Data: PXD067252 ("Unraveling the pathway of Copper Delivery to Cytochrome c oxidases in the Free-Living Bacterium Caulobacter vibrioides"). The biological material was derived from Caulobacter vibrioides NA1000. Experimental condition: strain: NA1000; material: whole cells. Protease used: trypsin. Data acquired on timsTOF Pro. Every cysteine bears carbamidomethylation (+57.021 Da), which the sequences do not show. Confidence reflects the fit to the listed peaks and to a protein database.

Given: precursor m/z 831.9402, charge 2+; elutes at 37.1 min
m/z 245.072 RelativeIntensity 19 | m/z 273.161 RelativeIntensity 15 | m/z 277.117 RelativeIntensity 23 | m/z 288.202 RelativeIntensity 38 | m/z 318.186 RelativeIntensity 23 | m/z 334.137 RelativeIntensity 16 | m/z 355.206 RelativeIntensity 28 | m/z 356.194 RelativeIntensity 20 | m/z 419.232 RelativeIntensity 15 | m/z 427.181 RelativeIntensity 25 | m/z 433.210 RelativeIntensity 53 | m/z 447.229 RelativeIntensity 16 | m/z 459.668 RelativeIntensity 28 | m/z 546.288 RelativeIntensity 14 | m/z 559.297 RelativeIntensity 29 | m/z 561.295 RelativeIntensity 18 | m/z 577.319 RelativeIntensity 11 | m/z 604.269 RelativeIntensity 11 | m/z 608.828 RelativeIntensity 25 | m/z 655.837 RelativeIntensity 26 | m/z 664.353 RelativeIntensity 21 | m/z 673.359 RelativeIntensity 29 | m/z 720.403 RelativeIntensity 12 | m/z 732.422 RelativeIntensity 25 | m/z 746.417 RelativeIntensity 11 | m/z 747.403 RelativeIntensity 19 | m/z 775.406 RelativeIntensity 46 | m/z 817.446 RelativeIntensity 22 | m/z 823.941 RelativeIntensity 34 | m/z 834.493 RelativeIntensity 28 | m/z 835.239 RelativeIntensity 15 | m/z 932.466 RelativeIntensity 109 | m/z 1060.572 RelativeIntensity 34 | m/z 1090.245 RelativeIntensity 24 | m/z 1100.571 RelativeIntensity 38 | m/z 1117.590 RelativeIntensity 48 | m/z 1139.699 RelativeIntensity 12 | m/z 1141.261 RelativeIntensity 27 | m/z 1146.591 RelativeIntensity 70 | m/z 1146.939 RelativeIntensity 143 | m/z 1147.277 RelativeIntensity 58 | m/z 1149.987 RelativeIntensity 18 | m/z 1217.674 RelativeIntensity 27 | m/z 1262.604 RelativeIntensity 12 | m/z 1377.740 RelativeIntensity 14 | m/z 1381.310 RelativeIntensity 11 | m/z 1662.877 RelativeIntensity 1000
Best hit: LGFEVGKDATLEDLR - 99%
Modified residues: none
Precursor error: +2.0 ppm
Explained intensity: 67%
Protein: Glutamate synthase (NADPH) small chain GltD (gltD, A0A0H3CCY2)
Species: Caulobacter vibrioides
Neutral mass: 1661.866 Da
Identified fragments: {"1662.877": "prec", "932.466": "y(8)", "433.210": "internal GFEV", "1117.590": "y(10)", "775.406": "y(14)++", "288.202": "y(2)", "1100.571": "y(10)-NH3", "1060.572": "y(9)", "559.297": "y(10)++", "673.359": "y(12)++", "608.828": "y(11)++", "318.186": "b(3)", "817.446": "y(7)", "664.353": "y(12)-H2O++", "447.229": "b(4)", "419.232": "a(4)", "546.288": "b(5)", "746.417": "y(6)"}